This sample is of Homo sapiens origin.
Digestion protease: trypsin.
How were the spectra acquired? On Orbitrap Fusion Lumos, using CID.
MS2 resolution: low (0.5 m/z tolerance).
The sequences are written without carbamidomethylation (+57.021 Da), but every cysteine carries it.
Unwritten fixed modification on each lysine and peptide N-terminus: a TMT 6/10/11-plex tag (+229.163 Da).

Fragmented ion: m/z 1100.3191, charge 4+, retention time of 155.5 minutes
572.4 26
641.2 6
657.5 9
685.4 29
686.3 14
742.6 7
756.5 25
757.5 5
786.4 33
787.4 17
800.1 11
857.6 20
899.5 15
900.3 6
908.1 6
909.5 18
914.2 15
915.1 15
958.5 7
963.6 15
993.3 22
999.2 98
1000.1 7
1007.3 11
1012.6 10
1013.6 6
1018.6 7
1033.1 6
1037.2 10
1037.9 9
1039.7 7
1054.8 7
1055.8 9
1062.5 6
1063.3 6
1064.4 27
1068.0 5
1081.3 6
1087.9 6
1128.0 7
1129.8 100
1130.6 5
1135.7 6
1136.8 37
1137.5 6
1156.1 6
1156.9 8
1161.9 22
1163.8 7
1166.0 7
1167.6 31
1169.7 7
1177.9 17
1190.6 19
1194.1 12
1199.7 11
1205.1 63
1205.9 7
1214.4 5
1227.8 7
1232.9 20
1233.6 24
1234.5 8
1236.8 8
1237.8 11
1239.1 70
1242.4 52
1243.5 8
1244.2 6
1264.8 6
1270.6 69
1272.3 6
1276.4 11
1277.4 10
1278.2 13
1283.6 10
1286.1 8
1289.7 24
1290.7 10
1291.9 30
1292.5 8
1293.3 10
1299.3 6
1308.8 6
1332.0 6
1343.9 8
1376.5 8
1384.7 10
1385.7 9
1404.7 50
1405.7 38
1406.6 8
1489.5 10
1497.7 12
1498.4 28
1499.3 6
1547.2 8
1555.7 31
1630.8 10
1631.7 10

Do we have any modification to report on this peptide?
Modifications to report: none.

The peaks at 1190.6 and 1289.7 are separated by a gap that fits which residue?
The spacing comes out at 99.1. That corresponds to valine (V), residue mass 99.1.

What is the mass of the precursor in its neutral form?
From (m/z − 1.00728) × 4 we get 4397.247 Da.

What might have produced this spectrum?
{"QWIVFDGDVDPEWVENLNSVLDDNKLLTLPNGER": "99%"}

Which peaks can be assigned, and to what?
572.4 y5, 685.4 y6, 786.4 y7, 899.5 y8, 1012.6 y9, 800.1 y12^2, 857.6 y13^2, 914.2 y14^2, 963.6 y15^2, 1007.3 y16^2, 1177.9 y19^2, 1242.4 y20^2, 1291.9 y21^2, 1384.7 y22^2, 1497.7 y24^2, 999.2 y24^3, 1555.7 y25^2, 657.5 b3, 756.5 b4, 1018.6 b6, 1190.6 b8, 1289.7 b9, 1404.7 b10, 1630.8 b12, 1136.8 b17^2, 686.3 y6 M+1, 757.5 b4 M+1, 787.4 y7 M+1, 1013.6 y9 M+1, 1290.7 b9 M+1, 1405.7 b10 M+1, 1631.7 b12 M+1

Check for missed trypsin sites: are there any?
After K25; 1 in total.

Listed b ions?
b3, b4, b6, b8, b9, b10, b12 and b17.

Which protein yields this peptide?
Cytoplasmic dynein 1 heavy chain 1 (DYNC1H1, Q14204), residues 2299 to 2332.

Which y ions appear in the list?
y5, y6, y7, y8, y9, y12, y13, y14, y15, y16, y19, y20, y21, y22, y24 and y25.